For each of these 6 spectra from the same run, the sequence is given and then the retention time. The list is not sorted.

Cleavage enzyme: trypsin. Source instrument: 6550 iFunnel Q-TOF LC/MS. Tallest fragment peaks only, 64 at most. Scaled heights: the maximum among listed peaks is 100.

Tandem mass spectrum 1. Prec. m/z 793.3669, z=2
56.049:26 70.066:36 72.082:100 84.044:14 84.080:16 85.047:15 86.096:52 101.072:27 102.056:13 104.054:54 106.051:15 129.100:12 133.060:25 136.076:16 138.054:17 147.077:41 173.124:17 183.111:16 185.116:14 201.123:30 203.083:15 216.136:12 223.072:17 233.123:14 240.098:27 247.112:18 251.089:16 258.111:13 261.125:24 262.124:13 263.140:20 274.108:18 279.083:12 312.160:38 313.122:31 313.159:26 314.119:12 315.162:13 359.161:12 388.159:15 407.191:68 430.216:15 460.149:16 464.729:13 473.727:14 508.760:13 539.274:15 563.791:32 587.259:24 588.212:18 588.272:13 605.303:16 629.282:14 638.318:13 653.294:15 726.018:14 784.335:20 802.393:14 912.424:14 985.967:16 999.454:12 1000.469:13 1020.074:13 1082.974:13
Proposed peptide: VTEQESKPVQM[Oxidation]MY - probable, 95%
Annotated peaks: 70.066 Imm-P; 72.082 Imm-V; 84.044 Imm-E-H2O; 84.080 Imm-K-NH3; 102.056 Imm-E; 104.054 Imm-M; 136.076 Imm-Y; 183.111 b(2)-H2O+; 201.123 b(2)+; 312.160 b(3)-H2O+; 313.122 y(2)+; 460.149 y(3)+; 563.791 b(10)++; 587.259 b(5)+; 588.212 y(4)+; 784.335 y(6)+; 802.393 b(7)+; 912.424 y(7)+; 999.454 y(8)+
RT (min): 11.5

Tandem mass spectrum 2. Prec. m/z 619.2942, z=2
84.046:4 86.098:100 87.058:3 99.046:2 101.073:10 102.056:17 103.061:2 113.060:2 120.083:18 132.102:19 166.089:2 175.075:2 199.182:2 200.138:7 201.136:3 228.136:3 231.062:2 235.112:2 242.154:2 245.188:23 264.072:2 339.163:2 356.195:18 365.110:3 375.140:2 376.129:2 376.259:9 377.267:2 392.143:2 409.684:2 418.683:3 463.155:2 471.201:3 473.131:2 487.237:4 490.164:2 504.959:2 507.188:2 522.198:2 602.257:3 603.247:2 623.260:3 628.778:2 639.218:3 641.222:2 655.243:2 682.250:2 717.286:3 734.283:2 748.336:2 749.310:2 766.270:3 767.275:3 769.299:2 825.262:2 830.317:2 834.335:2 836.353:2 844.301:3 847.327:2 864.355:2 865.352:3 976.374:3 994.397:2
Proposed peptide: NLQMDDFELL - secure, 99%
Annotated peaks: 86.098 Imm-L/I; 102.056 Imm-E; 103.061 Imm-E 13C; 120.083 Imm-F; 132.102 y(1)+; 200.138 a(2)+; 228.136 b(2)+; 231.062 int. DD; 245.188 y(2)+; 339.163 b(3)-NH3+; 356.195 b(3)+; 487.237 b(4)+; 490.164 int. QMDD; 602.257 b(5)+; 717.286 b(6)+; 847.327 b(7)-NH3+; 864.355 b(7)+; 865.352 b(7)+ 13C; 976.374 b(8)-NH3+
RT (min): 20.5

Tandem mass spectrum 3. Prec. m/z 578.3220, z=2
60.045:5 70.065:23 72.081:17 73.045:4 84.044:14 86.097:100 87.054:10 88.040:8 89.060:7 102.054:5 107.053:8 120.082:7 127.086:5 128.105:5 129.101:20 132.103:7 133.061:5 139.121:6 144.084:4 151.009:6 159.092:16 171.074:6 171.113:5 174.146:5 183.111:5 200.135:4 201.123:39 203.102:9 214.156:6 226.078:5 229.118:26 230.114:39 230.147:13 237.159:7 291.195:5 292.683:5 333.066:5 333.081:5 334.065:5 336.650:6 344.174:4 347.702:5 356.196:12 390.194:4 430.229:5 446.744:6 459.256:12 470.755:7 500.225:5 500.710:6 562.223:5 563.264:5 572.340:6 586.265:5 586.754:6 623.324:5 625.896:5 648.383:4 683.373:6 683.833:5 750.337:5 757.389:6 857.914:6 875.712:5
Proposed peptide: DILNQITKPN - secure, 98%
Annotated peaks: 70.065 Imm-P; 84.044 Imm-Q-NH3; 86.097 Imm-L/I; 87.054 Imm-N; 88.040 a(1)+; 133.061 y(1)+; 201.123 a(2)+; 229.118 b(2)+; 230.114 y(2)+; 356.196 int. LNQ; 459.256 y(4)+; 572.340 y(5)+; 683.373 y(6)-NH3+
RT (min): 14.5

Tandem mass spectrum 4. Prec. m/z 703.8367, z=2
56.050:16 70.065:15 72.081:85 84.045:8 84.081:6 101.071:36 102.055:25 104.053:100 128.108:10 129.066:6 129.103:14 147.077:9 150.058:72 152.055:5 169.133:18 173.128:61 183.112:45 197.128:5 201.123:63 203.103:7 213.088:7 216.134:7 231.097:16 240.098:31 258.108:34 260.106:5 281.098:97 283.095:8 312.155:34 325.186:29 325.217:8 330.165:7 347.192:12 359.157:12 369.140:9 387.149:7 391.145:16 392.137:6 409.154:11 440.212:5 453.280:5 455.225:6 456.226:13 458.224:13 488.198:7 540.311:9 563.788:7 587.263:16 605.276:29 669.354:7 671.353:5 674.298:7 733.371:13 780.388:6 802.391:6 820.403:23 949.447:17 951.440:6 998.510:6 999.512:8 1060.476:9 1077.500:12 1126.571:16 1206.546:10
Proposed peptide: VTEQESKPVQMM - secure, 99%
Annotated peaks: 70.065 Imm-P; 72.081 Imm-V; 84.045 Imm-E-H2O; 84.081 Imm-K-NH3; 101.071 Imm-Q; 102.055 Imm-E; 104.053 Imm-M; 150.058 y(1)+; 169.133 int. PV-CO; 173.128 a(2)+; 183.112 b(2)-H2O+; 197.128 int. PV; 201.123 b(2)+; 203.103 int. TE-CO; 213.088 int. TE-H2O; 216.134 int. SK; 231.097 int. TE; 240.098 int. EQ-H2O; 258.108 int. EQ; 260.106 int. QM; 281.098 y(2)+; 312.155 b(3)-H2O+; 325.186 int. PVQ; 330.165 b(3)+; 359.157 int. TEQ; 369.140 int. EQE-H2O; 387.149 int. EQE; 391.145 y(3)-H2O+; 409.154 y(3)+; 440.212 b(4)-H2O+; 453.280 int. KPVQ; 456.226 int. PVQM; 458.224 b(4)+; 488.198 int. TEQE; 563.788 b(10)++; 587.263 b(5)+; 605.276 y(5)+; 674.298 b(6)+; 733.371 y(6)+; 802.391 b(7)+; 820.403 y(7)+; 949.447 y(8)+; 998.510 b(9)+; 999.512 b(9)+ 13C; 1060.476 y(9)-NH3+; 1077.500 y(9)+; 1126.571 b(10)+; 1206.546 y(10)+
RT (min): 11.8

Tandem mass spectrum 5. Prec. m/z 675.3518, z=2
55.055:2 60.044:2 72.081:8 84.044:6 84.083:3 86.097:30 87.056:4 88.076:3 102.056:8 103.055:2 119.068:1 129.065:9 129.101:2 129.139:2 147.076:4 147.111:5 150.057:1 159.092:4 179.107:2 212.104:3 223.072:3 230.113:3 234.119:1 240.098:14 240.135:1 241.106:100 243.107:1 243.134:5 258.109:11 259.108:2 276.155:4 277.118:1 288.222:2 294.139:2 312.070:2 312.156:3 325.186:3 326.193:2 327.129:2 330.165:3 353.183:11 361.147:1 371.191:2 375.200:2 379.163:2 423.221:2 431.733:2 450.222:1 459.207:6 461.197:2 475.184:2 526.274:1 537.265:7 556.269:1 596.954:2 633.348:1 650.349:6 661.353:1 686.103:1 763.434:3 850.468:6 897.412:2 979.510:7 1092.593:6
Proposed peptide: EQLESIINFEK - secure, 99%
Annotated peaks: 60.044 Imm-S; 84.044 Imm-E-H2O; 86.097 Imm-L/I; 87.056 Imm-N; 102.056 a(1)+; 129.101 y(1)-H2O+; 147.111 y(1)+; 230.113 a(2)+; 240.098 b(2)-H2O+; 258.109 b(2)+; 276.155 y(2)+; 312.156 int. LES-H2O; 330.165 int. LES; 353.183 b(3)-H2O+; 371.191 b(3)+; 375.200 int. INF; 423.221 y(3)+; 537.265 y(4)+; 650.349 y(5)+; 763.434 y(6)+; 850.468 y(7)+; 979.510 y(8)+; 1092.593 y(9)+
RT (min): 16.2

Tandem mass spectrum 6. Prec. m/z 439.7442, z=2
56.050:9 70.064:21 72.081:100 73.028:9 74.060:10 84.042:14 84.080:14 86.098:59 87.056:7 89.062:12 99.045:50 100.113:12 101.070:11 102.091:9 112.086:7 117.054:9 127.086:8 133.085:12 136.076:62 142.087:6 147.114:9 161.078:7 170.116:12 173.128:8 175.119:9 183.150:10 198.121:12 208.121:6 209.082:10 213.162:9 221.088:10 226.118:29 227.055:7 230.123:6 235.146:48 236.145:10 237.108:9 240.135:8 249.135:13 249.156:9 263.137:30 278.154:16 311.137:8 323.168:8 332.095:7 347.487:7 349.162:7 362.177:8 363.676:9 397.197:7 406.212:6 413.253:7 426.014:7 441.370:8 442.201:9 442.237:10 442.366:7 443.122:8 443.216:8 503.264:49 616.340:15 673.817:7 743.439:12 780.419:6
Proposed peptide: VYLPQMK - probable, 95%
Annotated peaks: 70.064 Imm-P; 72.081 Imm-V; 84.080 Imm-K-NH3; 86.098 Imm-L/I; 101.070 Imm-Q; 136.076 Imm-Y; 147.114 y(1)+; 226.118 int. PQ; 235.146 a(2)+; 263.137 b(2)+; 278.154 y(2)+; 406.212 y(3)+; 503.264 y(4)+; 616.340 y(5)+
RT (min): 13.2